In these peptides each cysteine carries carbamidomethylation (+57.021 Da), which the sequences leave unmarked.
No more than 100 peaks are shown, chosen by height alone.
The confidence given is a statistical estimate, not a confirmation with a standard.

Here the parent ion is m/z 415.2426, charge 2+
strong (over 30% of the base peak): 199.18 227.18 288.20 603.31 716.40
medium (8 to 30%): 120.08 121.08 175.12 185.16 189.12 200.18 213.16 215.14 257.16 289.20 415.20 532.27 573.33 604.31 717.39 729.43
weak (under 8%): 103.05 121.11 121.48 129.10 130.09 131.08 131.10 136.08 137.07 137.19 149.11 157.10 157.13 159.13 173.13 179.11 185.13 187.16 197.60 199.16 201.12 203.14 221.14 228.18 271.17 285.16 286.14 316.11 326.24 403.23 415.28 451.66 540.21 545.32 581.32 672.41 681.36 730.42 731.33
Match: ILAEDLR
Estimated confidence: confident
Molecular formula: C36H64N10O12
Precursor error: +0.2 ppm
Intensity explained: 62%
Bond coverage: 6 of 6
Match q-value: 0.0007
Protein match: Serpin domain-containing protein (LOC112293975, A0A2K1L3A3)
Neutral mass: 828.471 Da
Residues the ladder does not order: none
What each peak is:
157.13,int LA-CO
175.12,y1
185.13,int LA
199.18,a2
200.18,a2 M+1
227.18,b2
228.18,b2 M+1
271.17,y2-NH3
288.20,y2
289.20,y2 M+1
316.11,int AED
403.23,y3
532.27,y4
603.31,y5
604.31,y5 M+1
716.40,y6
717.39,y6 M+1

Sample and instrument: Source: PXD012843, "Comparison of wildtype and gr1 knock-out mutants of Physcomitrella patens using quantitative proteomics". The sample was obtained from Physcomitrium patens. 15N metabolic labelling of protonema, mill homogenisation, SDS extraction, FASP tryptic digestion; nanoLC C18 50 cm gradient on Q Exactive Plus, positive mode, top-12 HCD data-dependent acquisition. Sample conditions: material: protonema; treatment: low light; mixed genotypes: wild type background (plastid roGFP2 sensor line) and gr1 knockout. Cleaved with trypsin. The experiment used HCD for fragmentation.